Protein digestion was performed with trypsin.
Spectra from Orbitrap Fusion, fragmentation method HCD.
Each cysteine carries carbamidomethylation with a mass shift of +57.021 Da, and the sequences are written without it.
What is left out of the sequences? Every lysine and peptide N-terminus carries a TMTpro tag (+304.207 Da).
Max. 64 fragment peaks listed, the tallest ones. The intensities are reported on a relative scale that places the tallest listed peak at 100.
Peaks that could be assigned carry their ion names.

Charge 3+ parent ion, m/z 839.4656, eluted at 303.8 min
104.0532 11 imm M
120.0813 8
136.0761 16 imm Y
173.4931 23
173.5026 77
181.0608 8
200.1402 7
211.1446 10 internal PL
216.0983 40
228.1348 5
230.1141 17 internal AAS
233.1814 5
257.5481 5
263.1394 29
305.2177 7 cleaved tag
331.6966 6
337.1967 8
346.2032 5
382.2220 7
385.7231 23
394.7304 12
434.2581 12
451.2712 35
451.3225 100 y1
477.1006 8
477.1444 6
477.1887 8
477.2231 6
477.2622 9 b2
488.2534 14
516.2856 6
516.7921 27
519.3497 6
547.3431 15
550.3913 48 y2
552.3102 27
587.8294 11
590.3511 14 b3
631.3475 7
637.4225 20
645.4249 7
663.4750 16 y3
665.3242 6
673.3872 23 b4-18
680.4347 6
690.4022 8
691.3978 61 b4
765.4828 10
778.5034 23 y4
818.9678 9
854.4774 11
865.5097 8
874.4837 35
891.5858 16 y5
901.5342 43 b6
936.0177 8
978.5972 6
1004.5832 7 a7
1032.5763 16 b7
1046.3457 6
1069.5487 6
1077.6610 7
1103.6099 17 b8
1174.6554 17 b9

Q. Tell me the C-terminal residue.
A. Lysine, K.

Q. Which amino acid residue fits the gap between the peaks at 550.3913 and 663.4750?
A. The gap comes to 113.0837. The residue that fits is leucine or isoleucine (L/I), residue mass 113.0841.

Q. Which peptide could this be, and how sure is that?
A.
1. GDITPLMAASSGGYLDIVK (high)

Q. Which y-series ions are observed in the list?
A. y1, y2, y3, y4 and y5.